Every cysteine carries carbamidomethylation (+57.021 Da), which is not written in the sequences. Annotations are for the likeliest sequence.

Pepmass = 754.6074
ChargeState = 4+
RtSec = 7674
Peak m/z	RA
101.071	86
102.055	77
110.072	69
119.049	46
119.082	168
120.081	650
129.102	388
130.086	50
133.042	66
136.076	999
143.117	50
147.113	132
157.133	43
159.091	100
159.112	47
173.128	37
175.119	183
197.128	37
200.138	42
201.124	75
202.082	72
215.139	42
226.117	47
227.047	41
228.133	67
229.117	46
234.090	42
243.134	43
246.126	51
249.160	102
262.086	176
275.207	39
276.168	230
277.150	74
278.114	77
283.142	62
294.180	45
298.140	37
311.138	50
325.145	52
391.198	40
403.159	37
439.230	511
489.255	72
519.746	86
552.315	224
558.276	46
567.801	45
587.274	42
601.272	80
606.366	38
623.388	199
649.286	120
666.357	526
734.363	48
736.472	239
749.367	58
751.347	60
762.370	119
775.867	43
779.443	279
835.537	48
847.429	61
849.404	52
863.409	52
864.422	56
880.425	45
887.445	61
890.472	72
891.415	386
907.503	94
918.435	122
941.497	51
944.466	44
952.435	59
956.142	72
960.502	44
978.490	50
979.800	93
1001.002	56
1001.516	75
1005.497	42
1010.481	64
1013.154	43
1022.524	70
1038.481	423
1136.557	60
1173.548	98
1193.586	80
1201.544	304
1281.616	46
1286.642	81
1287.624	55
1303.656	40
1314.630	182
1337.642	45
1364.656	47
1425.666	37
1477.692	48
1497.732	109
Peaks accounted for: y1 at 175.12 | y2 at 276.17 | y3 at 439.23 | y4 at 552.32 | y5 at 666.36 | y6 at 779.44 | y7 at 907.50 | y8 at 1022.52 | y9 at 1136.56 | y10 at 1193.59 | y12 at 1337.64 | b4 at 489.26 | b5 at 649.29 | b5^2+ at 325.15 | b6 at 762.37 | b7 at 891.42 | b8 at 1038.48 | b8^2+ at 519.75 | b9 at 1201.54 | b9^2+ at 601.27 | b10 at 1314.63 | b11 at 1477.69 | y7-NH3 at 890.47 | y8-NH3 at 1005.50 | a8 at 1010.48 | a9 at 1173.55 | a10 at 1286.64 | LN-CO internal at 200.14 | NS internal at 202.08 | LE-CO internal at 215.14 | LN internal at 228.13 | LE internal at 243.13 | YN internal at 278.11 | FY-CO internal at 283.14 | FY internal at 311.14 | LYN internal at 391.20 | imm. Q at 101.07 | imm. E at 102.06 | imm. F at 120.08 | imm. C(cam) at 133.04 | imm. Y at 136.08
Proposed peptide: RGFQCLEFYLYNSGSGNDQLNIYTR
Conf.: firm, 99%
Competing matches: nothing close
Error: +0.8 ppm | Bond coverage: 19 of 24 | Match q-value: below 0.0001 | Organism: Mus musculus | Order not fixed by the main ion series: R1-Q4, N12-S13, G14-S15

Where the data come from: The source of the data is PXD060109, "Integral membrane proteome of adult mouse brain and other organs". The material is from Mus musculus. Conditions of this sample: genotype: wild type; material: intestine; extract: integral membrane fraction (carbonate-extracted); time: adult. The protease used was trypsin.